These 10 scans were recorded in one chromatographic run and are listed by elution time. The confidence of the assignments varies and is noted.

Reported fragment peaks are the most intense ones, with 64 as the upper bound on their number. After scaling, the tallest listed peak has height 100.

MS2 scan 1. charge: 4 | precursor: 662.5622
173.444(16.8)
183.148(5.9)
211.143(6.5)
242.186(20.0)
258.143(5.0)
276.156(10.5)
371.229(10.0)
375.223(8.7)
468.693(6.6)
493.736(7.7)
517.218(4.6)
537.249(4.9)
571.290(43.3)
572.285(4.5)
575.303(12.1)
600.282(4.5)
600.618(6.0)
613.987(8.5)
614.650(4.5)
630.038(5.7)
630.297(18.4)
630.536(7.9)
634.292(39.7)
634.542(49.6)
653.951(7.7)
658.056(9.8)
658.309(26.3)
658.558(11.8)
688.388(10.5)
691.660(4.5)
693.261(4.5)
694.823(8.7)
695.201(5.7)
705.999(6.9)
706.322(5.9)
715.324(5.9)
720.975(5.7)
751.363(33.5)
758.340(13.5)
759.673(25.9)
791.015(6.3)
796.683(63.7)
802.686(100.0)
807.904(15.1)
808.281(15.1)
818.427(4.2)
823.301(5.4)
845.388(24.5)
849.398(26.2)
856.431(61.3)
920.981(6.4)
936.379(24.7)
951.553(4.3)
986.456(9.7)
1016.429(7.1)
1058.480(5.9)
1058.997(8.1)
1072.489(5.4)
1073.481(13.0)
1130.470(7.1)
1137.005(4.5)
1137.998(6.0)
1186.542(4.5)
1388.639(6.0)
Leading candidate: LKEC[Carboxymethyl]C[Carboxymethyl]DKPLLEK[Carboxymethyl]SHC[Carboxymethyl]IAEVEK (prob. 0.75)
Identified fragments: 183.148: internal PL-CO; 211.143: internal PL; 242.186: b2; 258.143: y2-H2O; 276.156: y2; 371.229: b3; 375.223: y3; 468.693: b7^2; 493.736: y8^2; 517.218: b8^2; 537.249: y9^2; 571.290: y14^3; 575.303: y5; 600.282: b14^3; 600.618: b14^3+i; 613.987: y15^3; 630.297: b10^2; 634.292: y20^4; 634.542: y20^4+i; 653.951: b15^3; 658.056: precursor-H2O^4; 658.309: precursor-NH3^4; 658.558: precursor-NH3^4+i; 688.388: y6; 693.261: b5; 694.823: b11^2; 705.999: y17^3; 715.324: b17^3; 751.363: y12^2; 758.340: b18^3; 759.673: y18^3; 802.686: y19^3; 807.904: y13^2; 808.281: b6; 845.388: y20^3; 849.398: y7; 856.431: y14^2; 936.379: b7; 986.456: y8; 1072.489: b17^2; 1073.481: y9; 1137.005: b18^2; 1186.542: b19^2; 1388.639: b11

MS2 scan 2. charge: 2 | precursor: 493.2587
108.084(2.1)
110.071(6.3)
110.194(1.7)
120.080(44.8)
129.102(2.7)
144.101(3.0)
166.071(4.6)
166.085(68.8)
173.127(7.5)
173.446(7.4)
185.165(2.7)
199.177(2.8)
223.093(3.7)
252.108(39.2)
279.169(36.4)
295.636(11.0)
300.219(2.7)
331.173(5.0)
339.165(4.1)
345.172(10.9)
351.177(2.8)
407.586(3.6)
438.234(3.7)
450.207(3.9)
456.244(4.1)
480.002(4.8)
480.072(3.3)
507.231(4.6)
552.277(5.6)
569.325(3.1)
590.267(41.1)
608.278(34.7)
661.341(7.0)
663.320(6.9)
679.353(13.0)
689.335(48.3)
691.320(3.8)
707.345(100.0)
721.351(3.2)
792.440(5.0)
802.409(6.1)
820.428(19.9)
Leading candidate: HNPTGTVLF (prob. 0.99)
Identified fragments: 110.071: Imm-H; 120.080: Imm-F; 166.085: y1; 252.108: b2; 279.169: y2; 295.636: b6-H2O^2; 345.172: b7-H2O^2; 450.207: b4; 456.244: internal PTGTV; 507.231: b5; 569.325: internal PTGTVL; 590.267: b6-H2O; 608.278: b6; 679.353: a7; 689.335: b7-H2O; 707.345: b7; 802.409: b8-H2O; 820.428: b8

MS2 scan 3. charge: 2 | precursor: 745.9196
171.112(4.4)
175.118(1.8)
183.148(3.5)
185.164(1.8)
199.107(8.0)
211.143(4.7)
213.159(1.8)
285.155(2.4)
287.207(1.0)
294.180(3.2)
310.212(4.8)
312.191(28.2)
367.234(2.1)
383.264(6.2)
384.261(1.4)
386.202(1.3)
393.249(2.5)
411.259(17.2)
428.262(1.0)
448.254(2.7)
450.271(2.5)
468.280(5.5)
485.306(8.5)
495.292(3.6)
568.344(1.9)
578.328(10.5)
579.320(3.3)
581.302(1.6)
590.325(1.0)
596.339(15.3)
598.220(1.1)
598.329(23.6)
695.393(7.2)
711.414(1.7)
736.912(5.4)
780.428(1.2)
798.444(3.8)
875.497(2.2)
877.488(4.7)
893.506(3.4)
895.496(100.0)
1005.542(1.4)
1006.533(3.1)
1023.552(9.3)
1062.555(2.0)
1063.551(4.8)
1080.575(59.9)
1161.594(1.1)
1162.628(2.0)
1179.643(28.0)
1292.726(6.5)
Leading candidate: TPIVGQPSIP[Oxidation]GGPVR (prob. 0.70)
Identified fragments: 171.112: a2; 175.118: y1; 183.148: internal PI-CO; 185.164: internal IV-CO; 199.107: b2; 211.143: internal PI; 213.159: internal IV; 285.155: internal VGQ; 294.180: b3-H2O; 310.212: internal PIV; 312.191: b3; 367.234: internal PIVG; 383.264: a4; 393.249: b4-H2O; 411.259: b4; 428.262: y4; 448.254: y9^2; 450.271: b5-H2O; 468.280: b5; 495.292: internal PIVGQ; 568.344: a6; 578.328: b6-H2O; 581.302: y6-NH3; 590.325: y12^2; 596.339: b6; 598.329: y6; 695.393: y14^2; 711.414: y7; 736.912: precursor-H2O^2; 780.428: b8; 798.444: y8; 875.497: b9-H2O; 877.488: y9-H2O; 893.506: b9; 895.496: y9; 1005.542: y10-H2O; 1006.533: y10-NH3; 1023.552: y10; 1063.551: y11-NH3; 1080.575: y11; 1162.628: y12-NH3; 1179.643: y12; 1292.726: y13

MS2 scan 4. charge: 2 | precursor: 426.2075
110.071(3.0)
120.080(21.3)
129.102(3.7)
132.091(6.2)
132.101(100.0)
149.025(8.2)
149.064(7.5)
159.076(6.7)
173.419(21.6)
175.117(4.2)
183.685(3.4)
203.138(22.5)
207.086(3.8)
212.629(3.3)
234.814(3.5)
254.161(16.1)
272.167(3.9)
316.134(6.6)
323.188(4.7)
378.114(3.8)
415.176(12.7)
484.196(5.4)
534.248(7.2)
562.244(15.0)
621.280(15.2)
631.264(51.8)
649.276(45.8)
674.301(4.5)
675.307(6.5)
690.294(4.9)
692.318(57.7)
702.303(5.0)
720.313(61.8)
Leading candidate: RPC[Carboxymethyl]FSAL (prob. 0.98)
Identified fragments: 120.080: Imm-F; 132.101: y1; 159.076: internal SA; 203.138: y2; 254.161: b2; 316.134: b5-H2O^2; 415.176: b3; 534.248: a4; 562.244: b4; 621.280: a5; 631.264: b5-H2O; 649.276: b5; 692.318: a6; 702.303: b6-H2O; 720.313: b6

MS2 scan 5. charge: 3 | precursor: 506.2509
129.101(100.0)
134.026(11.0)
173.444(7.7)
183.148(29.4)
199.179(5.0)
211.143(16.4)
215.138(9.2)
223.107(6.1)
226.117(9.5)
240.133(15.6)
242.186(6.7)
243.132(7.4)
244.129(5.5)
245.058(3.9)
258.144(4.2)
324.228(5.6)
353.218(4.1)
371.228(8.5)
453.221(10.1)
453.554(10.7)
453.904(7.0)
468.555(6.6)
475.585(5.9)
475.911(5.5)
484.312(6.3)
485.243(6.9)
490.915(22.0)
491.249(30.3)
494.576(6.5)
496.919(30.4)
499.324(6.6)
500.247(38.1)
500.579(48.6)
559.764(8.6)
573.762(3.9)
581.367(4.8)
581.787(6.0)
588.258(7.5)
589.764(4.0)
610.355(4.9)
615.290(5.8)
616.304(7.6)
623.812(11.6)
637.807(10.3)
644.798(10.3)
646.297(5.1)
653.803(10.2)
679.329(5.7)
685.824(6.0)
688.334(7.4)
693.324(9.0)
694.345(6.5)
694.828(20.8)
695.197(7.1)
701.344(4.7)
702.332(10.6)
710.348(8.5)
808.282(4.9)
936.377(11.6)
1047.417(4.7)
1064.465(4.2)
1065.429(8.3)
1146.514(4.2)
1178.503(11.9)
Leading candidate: no peptide assigned

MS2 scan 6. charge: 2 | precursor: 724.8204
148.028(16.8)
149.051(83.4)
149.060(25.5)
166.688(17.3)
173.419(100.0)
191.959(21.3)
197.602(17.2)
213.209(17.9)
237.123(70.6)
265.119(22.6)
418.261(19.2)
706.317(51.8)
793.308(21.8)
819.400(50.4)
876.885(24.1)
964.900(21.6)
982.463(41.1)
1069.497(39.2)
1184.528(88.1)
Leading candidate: TYDSYLGDD[Dehydrated]YVR (prob. 0.20); TYDSYLGD[Dehydrated]DYVR (prob. 0.20)
Identified fragments, assuming the first: 237.123: a2; 265.119: b2; 706.317: y6; 819.400: y7; 982.463: y8; 1069.497: y9; 1184.528: y10

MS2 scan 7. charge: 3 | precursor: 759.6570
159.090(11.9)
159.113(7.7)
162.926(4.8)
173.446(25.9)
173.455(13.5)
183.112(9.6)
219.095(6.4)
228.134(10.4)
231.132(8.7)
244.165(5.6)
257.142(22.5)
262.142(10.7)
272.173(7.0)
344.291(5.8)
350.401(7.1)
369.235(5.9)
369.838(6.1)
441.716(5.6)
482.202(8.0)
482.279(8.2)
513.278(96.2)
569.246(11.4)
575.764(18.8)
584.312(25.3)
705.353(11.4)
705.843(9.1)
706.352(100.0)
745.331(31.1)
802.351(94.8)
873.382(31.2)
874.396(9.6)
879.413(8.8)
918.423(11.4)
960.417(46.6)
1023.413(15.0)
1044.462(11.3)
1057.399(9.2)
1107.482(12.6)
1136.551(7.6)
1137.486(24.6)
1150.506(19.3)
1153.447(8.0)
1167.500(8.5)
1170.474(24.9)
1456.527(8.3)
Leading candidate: INN[Deamidated]C[Carboxymethyl]KFDEFFSAGC[Carboxymethyl]APGSPR (prob. 0.80); IN[Deamidated]NC[Carboxymethyl]KFDEFFSAGC[Carboxymethyl]APGSPR (prob. 0.10)
Identified fragments, assuming the first: 228.134: b2; 257.142: y5^2; 272.173: y2; 513.278: y5; 584.312: y6; 745.331: y7; 802.351: y8; 873.382: y9; 960.417: y10; 1023.413: b8; 1107.482: y11; 1153.447: b9-NH3; 1170.474: b9

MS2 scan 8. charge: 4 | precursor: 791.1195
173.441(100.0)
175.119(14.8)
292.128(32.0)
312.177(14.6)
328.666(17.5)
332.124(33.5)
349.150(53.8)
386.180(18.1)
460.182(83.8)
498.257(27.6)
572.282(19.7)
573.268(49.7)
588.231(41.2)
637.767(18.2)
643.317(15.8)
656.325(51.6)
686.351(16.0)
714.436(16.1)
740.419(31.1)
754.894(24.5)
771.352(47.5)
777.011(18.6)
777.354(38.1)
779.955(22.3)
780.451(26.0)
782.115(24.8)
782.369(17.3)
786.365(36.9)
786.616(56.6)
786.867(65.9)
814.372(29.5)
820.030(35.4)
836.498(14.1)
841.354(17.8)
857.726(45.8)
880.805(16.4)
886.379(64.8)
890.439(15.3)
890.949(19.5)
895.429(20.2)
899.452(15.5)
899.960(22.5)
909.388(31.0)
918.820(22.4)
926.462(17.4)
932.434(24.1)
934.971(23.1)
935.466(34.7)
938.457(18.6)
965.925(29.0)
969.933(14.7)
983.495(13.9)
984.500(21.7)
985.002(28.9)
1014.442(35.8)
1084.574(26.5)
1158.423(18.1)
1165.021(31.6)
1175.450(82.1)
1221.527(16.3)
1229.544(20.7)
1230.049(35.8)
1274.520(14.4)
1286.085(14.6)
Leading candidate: QGYQLIEGNQVLHSFTAVC[Carboxymethyl]QDDGTWHR picked at isotope +1 (prob. 0.99)
Identified fragments: 175.119: y1; 292.128: internal YQ; 312.177: y2; 328.666: y5^2; 332.124: b3-NH3; 349.150: b3; 386.180: y6^2; 460.182: b4-NH3; 498.257: y3; 572.282: b5-H2O; 573.268: b5-NH3; 588.231: y9^2; 637.767: y10^2; 656.325: y5; 686.351: b6-NH3; 771.352: y6; 777.011: y20^3; 786.365: precursor-H2O^4; 786.616: precursor-NH3^4; 786.867: precursor-NH3^4+i; 820.030: y21^3; 857.726: y22^3; 886.379: y7; 895.429: y23^3; 899.452: b16-H2O^2; 899.960: b16-H2O^2+i; 909.388: y15^2; 934.971: b17-H2O^2; 935.466: b17-NH3^2; 965.925: y16^2; 984.500: b18-H2O^2; 985.002: b18-NH3^2; 1014.442: y8; 1158.423: y9-NH3; 1165.021: y20^2; 1175.450: y9; 1229.544: y21^2; 1230.049: y21^2+i; 1274.520: y10; 1286.085: y22^2

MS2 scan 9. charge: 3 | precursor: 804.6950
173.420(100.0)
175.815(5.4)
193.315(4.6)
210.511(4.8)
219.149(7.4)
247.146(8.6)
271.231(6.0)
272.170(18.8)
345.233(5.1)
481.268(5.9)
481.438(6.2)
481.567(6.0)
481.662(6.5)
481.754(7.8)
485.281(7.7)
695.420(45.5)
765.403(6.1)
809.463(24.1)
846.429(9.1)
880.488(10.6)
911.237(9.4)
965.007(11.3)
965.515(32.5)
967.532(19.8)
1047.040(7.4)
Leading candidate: VFC[Carboxymethyl]NMETGETC[Carboxymethyl]ISANPLNVPR picked at isotope +1 (prob. 0.90)
Identified fragments: 219.149: a2; 247.146: b2; 272.170: y2; 485.281: y4; 695.420: y6; 809.463: y7; 880.488: y8; 967.532: y9

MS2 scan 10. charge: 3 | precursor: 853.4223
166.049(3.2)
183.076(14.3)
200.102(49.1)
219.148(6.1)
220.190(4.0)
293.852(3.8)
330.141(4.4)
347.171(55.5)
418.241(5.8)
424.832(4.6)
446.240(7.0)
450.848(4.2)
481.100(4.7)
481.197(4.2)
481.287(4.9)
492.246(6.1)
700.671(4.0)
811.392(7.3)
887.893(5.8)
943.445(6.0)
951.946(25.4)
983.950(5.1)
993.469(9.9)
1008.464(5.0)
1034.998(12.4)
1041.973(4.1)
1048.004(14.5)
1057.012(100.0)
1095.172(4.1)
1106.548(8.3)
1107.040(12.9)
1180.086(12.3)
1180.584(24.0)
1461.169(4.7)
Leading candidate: AQFVPLPVSVSVEFAVAATDC[Carboxymethyl]IAK plus a calcium ion in place of two protons (+37.947 Da), site not determined (prob. 0.40)
Identified fragments: 183.076: b2-NH3; 200.102: b2; 330.141: b3-NH3; 347.171: b3; 418.241: a4; 446.240: b4; 492.246: y4; 951.946: y18^2; 1048.004: y20-H2O^2; 1057.012: y20^2; 1106.548: y21^2; 1180.086: y22^2; 1180.584: y22^2+i

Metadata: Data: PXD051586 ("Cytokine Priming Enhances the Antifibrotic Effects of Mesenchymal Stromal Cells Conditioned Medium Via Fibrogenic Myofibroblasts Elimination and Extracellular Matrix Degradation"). Sampled organism(s): Homo sapiens. The study tests whether conditioned medium from human adipose-derived mesenchymal stromal cells promotes fibrosis resolution in vitro, and whether cytokine priming of the cells enhances this effect. The secreted proteome of resting and cytokine-primed stromal cell conditioned medium from four donors was profiled by label-free LC-MS/MS. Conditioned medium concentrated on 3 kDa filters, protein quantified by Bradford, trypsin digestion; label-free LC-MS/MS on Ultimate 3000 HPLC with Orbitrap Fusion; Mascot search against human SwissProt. Sample conditions: strain: adipose-derived mesenchymal stromal cells; material: conditioned medium; treatment: none (resting); extract: proteins retained on 3 kDa filter. Protease for the digest: trypsin. The peptides were measured on Orbitrap Fusion.